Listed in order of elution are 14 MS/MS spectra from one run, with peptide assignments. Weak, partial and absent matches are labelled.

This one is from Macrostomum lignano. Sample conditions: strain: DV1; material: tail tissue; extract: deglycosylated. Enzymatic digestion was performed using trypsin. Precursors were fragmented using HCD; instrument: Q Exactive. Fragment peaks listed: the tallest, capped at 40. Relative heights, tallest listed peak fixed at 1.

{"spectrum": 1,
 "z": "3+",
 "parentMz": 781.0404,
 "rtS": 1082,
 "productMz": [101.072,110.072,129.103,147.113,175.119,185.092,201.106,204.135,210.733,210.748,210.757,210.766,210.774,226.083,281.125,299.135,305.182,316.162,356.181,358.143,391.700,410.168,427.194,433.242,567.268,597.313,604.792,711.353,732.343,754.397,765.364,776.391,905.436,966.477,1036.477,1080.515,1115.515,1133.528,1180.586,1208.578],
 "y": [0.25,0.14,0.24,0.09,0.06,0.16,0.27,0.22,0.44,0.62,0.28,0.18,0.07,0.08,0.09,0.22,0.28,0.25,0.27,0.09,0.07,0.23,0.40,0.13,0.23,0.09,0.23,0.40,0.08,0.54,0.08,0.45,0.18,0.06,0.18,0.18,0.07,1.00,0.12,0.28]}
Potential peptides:
1. RPASANNAPSNQPMQ(+0.98)SQQQTGK 95%
Intensity explained: 65% | Bonds covered: 13 of 21 | Order not shown by the fragments: R1-N6, P9-S10, S16-Q18
Fragment matches:
immonium Q 101.072
y1-H2O 129.103
y1 147.113
int. PS 185.092
y2 204.135
int. PSN-H2O 281.125
int. PSN 299.135
y3 305.182
b7 2+ 356.181
int. PMQ(+0.98) 358.143
b8 2+ 391.700
int. PSNQ 427.194
y4 433.242
y10 2+ 567.268
b6 597.313
b12 2+ 604.792
b7 711.353
b8-NH3 765.364
y7 776.391
y8 905.436
b10 966.477
y9 1036.477
b11 1080.515
y10-H2O 1115.515
y10 1133.528
a12 1180.586
b12 1208.578

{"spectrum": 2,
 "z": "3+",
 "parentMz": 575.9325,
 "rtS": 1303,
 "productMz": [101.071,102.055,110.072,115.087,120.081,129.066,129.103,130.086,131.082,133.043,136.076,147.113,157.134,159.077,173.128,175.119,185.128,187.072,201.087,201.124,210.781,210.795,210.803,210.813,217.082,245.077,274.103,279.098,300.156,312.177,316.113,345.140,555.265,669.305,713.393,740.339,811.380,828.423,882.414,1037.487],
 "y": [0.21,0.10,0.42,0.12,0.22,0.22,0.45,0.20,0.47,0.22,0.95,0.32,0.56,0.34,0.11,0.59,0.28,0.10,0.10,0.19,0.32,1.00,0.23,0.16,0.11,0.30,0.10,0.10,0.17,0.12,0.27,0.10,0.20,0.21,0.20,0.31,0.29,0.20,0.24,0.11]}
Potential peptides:
1. LADEAASDAAAANGGQ(+0.98)HR 75%
2. LADEAASDAAAAN(+0.98)GGQHR 20%
Localization is not certain.
Fragment matches for the first candidate:
immonium E 102.055
immonium H 110.072
a2 157.134
y1 175.119
b2 185.128
int. ASD 274.103
b3 300.156
y2 312.177
int. ADE 316.113
int. AASD 345.140
y5 555.265
y6 669.305
y7 740.339
y8 811.380
y9 882.414

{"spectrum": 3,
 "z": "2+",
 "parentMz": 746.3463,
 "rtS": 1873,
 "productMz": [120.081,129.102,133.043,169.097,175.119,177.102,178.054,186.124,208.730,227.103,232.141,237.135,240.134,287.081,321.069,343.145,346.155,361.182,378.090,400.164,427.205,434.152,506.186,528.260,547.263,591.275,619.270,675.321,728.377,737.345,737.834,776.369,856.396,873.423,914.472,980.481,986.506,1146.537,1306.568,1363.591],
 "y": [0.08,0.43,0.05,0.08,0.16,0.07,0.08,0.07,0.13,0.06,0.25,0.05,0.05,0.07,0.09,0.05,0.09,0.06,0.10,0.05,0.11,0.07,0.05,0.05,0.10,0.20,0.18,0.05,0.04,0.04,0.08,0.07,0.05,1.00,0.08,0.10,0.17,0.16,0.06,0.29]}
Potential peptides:
1. KGC(+57.02)C(+57.02)LPTQWEGR 99%
Intensity explained: 70% | Bonds covered: 11 of 11 | Peptide ends: one end was not made by the enzyme | Order not shown by the fragments: none
Fragment matches:
immonium C(cam) 133.043
b2-NH3 169.097
y1 175.119
b2 186.124
y2 232.141
int. C(+57.02)C(+57.02) 321.069
b3 346.155
y3 361.182
int. GC(+57.02)C(+57.02) 378.090
int. C(+57.02)C(+57.02)L 434.152
b4 506.186
y4 547.263
a5 591.275
b5 619.270
y5 675.321
parent-H2O 2+ 737.345
parent-NH3 2+ 737.834
y6 776.369
y7-NH3 856.396
y7 873.423
y8 986.506
y9 1146.537
y10 1306.568
y11 1363.591

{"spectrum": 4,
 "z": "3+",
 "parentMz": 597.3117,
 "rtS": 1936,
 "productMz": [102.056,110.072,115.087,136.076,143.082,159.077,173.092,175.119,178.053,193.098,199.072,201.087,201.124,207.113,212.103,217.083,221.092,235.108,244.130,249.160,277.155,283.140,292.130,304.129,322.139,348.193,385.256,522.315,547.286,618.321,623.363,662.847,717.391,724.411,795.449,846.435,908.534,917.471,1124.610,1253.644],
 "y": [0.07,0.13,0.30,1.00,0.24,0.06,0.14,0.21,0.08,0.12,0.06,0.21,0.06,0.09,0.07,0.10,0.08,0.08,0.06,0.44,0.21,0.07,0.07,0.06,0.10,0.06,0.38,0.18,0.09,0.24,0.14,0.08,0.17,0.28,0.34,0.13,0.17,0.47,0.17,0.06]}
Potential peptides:
1. AATGYAESELATTHPIR as its M+2 isotope 90%
Intensity explained: 75% | Bonds covered: 12 of 16 | Order not shown by the fragments: G4-Y5, S8-E9, P15-I16
Fragment matches:
immonium E 102.056
immonium H 110.072
a2 115.087
immonium Y 136.076
b2 143.082
int. TG 159.077
int. AT 173.092
y1 175.119
int. GY-CO 193.098
int. ES-H2O 199.072
int. AE 201.087
int. YA-CO 207.113
int. ES 217.083
int. GY 221.092
int. YA 235.108
b3 244.130
b4-H2O 283.140
int. GYA 292.130
int. TGY-H2O 304.129
int. TGY 322.139
y3 385.256
y4 522.315
y11-H2O 2+ 618.321
y5 623.363
y12 2+ 662.847
y6 724.411
y7 795.449
y8 908.534
y10 1124.610
y11 1253.644

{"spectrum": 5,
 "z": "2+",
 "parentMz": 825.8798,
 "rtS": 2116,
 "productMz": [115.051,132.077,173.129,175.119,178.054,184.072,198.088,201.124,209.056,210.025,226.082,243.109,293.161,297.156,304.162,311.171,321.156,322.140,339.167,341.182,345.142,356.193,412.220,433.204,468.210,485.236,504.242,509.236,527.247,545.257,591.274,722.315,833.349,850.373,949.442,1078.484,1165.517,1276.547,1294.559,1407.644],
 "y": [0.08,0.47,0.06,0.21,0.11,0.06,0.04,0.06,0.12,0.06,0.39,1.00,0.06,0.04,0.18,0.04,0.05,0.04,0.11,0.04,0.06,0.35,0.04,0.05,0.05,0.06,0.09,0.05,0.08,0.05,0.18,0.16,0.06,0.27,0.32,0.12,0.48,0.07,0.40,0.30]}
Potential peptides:
1. NQLESEVQMSAEER as its M+1 isotope 99%
Intensity explained: 75% | Bonds covered: 12 of 13 | Order not shown by the fragments: N1-Q2
Fragment matches:
y1 175.119
b2-NH3 226.082
b2 243.109
y2 304.162
b3-NH3 339.167
b3 356.193
y3 433.204
b4-NH3 468.210
b4 485.236
y4 504.242
y5 591.274
y6 722.315
y7-NH3 833.349
y7 850.373
y8 949.442
y9 1078.484
y10 1165.517
y11-H2O 1276.547
y11 1294.559
y12 1407.644

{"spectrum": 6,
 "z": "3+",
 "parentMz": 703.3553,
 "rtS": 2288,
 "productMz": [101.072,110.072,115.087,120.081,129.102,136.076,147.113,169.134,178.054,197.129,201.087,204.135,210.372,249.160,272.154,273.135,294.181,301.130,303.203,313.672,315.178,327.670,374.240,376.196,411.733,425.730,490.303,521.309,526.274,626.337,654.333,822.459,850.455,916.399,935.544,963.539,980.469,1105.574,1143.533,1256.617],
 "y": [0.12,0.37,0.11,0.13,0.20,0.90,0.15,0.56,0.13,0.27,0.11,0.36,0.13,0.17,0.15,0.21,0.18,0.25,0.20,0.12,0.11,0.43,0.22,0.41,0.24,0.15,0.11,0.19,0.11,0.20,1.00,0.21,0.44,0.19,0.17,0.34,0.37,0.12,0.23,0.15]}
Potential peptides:
1. TGRPNQPVLYGDDTAFAVGK as its M+2 isotope 90%
Intensity explained: 75% | Bonds covered: 12 of 19 | Order not shown by the fragments: T1-R3, P4-N5, G11-A15
Fragment matches:
immonium Q 101.072
immonium F 120.081
y1-H2O 129.102
immonium Y 136.076
y1 147.113
int. PV-CO 169.134
int. PV 197.129
y2 204.135
y3 303.203
b3 315.178
b6 2+ 327.670
y4 374.240
b7 2+ 376.196
b8 2+ 425.730
y5 521.309
b5 526.274
a6 626.337
b6 654.333
a8 822.459
b8 850.455
a9 935.544
b9 963.539
y10 980.469
y11 1143.533
y12 1256.617

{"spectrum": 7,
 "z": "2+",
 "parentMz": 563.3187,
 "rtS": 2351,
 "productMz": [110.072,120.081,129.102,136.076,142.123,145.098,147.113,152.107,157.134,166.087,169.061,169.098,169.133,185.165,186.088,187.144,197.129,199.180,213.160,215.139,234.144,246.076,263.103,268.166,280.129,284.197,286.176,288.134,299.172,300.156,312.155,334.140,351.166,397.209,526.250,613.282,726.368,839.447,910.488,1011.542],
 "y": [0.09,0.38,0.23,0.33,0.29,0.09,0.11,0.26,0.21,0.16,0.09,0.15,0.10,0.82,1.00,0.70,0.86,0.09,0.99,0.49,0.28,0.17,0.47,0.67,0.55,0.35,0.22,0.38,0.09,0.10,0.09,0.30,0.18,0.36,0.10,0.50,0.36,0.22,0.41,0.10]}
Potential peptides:
1. LTALLSEYSK as its M+1 isotope 99%
Intensity explained: 44% | Bonds covered: 9 of 9 | Order not shown by the fragments: none
Fragment matches:
y1-H2O 129.102
immonium Y 136.076
y1 147.113
a2 187.144
b2-H2O 197.129
b2 215.139
y2 234.144
b3-H2O 268.166
b3 286.176
y3 397.209
y4 526.250
y5 613.282
y6 726.368
y7 839.447
y8 910.488
y9 1011.542

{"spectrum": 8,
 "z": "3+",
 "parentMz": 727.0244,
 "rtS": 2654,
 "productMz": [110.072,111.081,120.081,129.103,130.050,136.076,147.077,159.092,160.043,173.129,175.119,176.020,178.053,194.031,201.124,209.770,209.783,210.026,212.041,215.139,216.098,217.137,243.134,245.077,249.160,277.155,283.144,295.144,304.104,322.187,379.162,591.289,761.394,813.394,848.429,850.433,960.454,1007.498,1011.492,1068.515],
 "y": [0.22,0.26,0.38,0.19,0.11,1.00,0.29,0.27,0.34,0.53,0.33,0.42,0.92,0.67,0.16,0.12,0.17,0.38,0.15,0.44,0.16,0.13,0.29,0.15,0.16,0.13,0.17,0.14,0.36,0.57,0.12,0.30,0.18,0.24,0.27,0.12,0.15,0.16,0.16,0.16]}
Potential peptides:
1. IEAVTSHC(+57.02)GLVYSGLGPDFR as its M+1 isotope 90%
Intensity explained: 38% | Bonds covered: 8 of 19 | Order not shown by the fragments: I1-E2, A3-L10, G14-L15, G16-D18
Fragment matches:
immonium H 110.072
immonium F 120.081
immonium Y 136.076
y1 175.119
a2 215.139
b2 243.134
y2 322.187
y5 591.289
y7 761.394
y8 848.429
y9 1011.492
b10 1068.515

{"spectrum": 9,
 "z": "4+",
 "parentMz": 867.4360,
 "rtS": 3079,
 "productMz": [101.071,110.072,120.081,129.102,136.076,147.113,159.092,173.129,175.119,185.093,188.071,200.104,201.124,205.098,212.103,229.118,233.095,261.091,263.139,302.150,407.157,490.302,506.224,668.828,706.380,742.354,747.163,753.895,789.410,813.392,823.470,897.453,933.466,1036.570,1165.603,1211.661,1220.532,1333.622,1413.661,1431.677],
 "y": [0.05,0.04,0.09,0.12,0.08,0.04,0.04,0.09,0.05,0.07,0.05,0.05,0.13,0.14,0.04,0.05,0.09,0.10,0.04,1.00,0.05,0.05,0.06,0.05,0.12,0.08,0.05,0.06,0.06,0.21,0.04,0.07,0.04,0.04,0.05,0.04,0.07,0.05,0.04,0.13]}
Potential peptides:
1. EMVESMKPGSVVVDLASEAGGNIETTKPGELYK as its M+1 isotope 90%
Intensity explained: 22% | Bonds covered: 8 of 32 | Order not shown by the fragments: E1-M2, V3-A16, S17-E18, G20-I23, T25-K27, P28-Y32
Fragment matches:
y1-H2O 129.102
immonium Y 136.076
y1 147.113
a2 233.095
b2 261.091
y6 706.380
y14 2+ 753.895
y15 2+ 789.410
y17 2+ 897.453
y9 1036.570
y10 1165.603

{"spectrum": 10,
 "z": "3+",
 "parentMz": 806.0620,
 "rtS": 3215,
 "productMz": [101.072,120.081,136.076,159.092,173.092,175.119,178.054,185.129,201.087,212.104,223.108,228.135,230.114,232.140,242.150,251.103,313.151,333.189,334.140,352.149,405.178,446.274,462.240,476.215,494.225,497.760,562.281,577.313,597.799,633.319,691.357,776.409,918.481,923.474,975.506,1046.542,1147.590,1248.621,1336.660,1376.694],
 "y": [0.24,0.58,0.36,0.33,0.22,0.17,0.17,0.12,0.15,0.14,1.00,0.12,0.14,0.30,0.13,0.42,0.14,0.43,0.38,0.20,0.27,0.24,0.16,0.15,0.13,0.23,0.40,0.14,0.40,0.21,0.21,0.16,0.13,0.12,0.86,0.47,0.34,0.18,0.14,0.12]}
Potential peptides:
1. SYTAASSELQQTTAGLNNMLTGR as its M+2 isotope 99%
Intensity explained: 68% | Bonds covered: 14 of 22 | Order not shown by the fragments: S1-Y2, S6-Q10, Q11-T12, L16-N17
Fragment matches:
immonium Q 101.072
immonium Y 136.076
int. TA 173.092
y1 175.119
int. QT-H2O 212.104
a2 223.108
int. LN 228.135
int. QT 230.114
y2 232.140
int. LQ 242.150
b2 251.103
y3 333.189
b3-H2O 334.140
b3 352.149
b4-H2O 405.178
y4 446.274
b5-H2O 476.215
b5 494.225
y5 577.313
y6 691.357
y8 918.481
y9 975.506
y10 1046.542
y11 1147.590
y13 1376.694

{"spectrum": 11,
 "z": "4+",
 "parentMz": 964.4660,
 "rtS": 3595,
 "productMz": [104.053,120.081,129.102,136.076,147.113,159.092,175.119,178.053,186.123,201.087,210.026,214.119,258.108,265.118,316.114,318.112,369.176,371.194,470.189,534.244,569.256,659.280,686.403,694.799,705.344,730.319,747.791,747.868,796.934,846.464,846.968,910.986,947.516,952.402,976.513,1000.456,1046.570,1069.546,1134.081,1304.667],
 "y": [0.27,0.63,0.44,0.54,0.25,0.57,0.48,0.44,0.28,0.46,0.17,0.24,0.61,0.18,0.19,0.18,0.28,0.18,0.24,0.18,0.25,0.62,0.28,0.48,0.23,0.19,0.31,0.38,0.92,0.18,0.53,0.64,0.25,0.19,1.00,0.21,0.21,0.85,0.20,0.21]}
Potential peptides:
1. RPLENC(+57.02)TEAMDAAEQWMEVPQLIRPEEMINPR as its M+1 isotope 80%
2. RPLENC(+57.02)TEAMDAAEQ(+0.98)WMEVPQLIRPEEMINPR 5%
The 1 Da shift has two readings: isotope or deamidation.
Fragment matches for the first candidate:
immonium M 104.053
immonium W 159.092
y1 175.119
int. EA 201.087
int. EQ 258.108
int. AMD 318.112
y6-H2O 2+ 371.194
b11 2+ 659.280
b12 2+ 694.799
b13 2+ 730.319
y13 2+ 796.934
y14 2+ 846.464
y14 2+ isotope 846.968
y15 2+ 910.986
y16 2+ 976.513
b8 1000.456
y17 2+ 1069.546

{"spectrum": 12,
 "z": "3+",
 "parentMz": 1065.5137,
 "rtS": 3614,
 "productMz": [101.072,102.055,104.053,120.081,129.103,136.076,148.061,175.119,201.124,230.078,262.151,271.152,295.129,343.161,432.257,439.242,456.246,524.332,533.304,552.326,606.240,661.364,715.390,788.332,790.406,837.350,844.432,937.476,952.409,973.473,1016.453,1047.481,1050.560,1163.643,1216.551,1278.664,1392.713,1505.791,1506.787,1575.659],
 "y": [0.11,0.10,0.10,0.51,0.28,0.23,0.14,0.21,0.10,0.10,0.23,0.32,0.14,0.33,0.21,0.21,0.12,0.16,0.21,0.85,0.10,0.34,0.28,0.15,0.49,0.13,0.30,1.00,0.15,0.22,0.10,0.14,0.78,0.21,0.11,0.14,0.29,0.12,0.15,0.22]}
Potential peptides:
1. RNPAIYEEGGEEDDILNDIIFEQTGLSR as its M+1 isotope 90%
2. RNPAIYEEGGEEDDILN(+0.98)DIIFEQTGLSR 10%
The 1 Da shift has two readings: isotope or deamidation.
Intensity explained: 87% | Bonds covered: 20 of 27 | Order not shown by the fragments: R1-N2, P3-A4, G9-E11, E12-D14, G25-L26
Fragment matches for the first candidate:
immonium Q 101.072
immonium E 102.055
immonium F 120.081
immonium Y 136.076
y1 175.119
int. LS 201.124
int. ND 230.078
y2 262.151
b2 271.152
int. LND 343.161
y4 432.257
b4 439.242
int. DILN 456.246
a5 524.332
y5 533.304
b5 552.326
y6 661.364
b6 715.390
b14 2+ 788.332
y7 790.406
b7 844.432
y8 937.476
b8 973.473
y9 1050.560
y10 1163.643
b11 1216.551
y11 1278.664
y12 1392.713
y13 1505.791
y13 isotope 1506.787
b14 1575.659

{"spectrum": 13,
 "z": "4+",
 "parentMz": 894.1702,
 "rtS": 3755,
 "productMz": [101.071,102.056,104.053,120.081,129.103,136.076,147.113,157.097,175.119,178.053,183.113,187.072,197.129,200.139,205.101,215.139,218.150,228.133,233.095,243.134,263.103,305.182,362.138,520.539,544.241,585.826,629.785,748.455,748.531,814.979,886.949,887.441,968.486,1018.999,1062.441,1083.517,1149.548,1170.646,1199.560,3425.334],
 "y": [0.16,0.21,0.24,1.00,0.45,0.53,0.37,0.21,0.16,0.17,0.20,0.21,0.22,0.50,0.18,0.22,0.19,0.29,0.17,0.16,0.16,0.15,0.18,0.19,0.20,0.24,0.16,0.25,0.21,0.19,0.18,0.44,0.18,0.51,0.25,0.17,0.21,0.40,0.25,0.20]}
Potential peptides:
1. QVFDAEDAGEITMETYC(+57.02)DVLDIRPEELQSAK as its M+1 isotope 90%
Intensity explained: 76% | Bonds covered: 11 of 30 | Order not shown by the fragments: Q1-V2, F3-E10, T12-M13, C17-D21, I22-Q28
Fragment matches:
a1 101.071
immonium E 102.056
immonium M 104.053
immonium F 120.081
y1-H2O 129.103
immonium Y 136.076
y1 147.113
int. DA 187.072
int. IT-H2O 197.129
a2 200.139
int. TM-CO 205.101
int. IT 215.139
y2 218.150
b2 228.133
int. TM 233.095
int. EI 243.134
int. FD 263.103
y3 305.182
int. TME 362.138
b5-NH3 544.241
y10 2+ 585.826
y15 2+ 886.949
y16 2+ 968.486
y17 2+ 1018.999
b10 1062.441
y18 2+ 1083.517
y10 1170.646
y20 2+ 1199.560

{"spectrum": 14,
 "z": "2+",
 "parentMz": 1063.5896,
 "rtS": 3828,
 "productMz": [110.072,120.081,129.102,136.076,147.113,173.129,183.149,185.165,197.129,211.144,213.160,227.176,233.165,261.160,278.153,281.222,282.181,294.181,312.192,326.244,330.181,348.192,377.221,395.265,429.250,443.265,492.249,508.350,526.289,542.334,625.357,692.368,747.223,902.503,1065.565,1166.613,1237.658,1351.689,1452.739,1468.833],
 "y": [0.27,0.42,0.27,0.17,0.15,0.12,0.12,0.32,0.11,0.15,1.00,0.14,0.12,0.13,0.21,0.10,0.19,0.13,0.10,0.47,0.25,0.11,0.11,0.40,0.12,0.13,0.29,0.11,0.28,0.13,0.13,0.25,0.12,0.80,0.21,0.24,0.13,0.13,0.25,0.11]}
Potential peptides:
1. VLLFSITNATYPITVDVMK as its M+1 isotope 99%
Intensity explained: 80% | Bonds covered: 13 of 18 | Order not shown by the fragments: V1-L2, F4-I6, P12-I13, T14-V15
Fragment matches:
immonium F 120.081
y1-H2O 129.102
immonium Y 136.076
y1 147.113
int. PI-CO 183.149
a2 185.165
int. PI 211.144
b2 213.160
int. LL 227.176
int. LF-CO 233.165
int. LF 261.160
y2 278.153
int. PIT-H2O 294.181
int. PIT 312.192
b3 326.244
int. LFS-H2O 330.181
int. LFS 348.192
y3 377.221
y4 492.249
int. PITVD 526.289
b5-H2O 542.334
int. PITVDV 625.357
y6 692.368
y8 902.503
y9 1065.565
y10 1166.613
y11 1237.658
y12 1351.689
y13 1452.739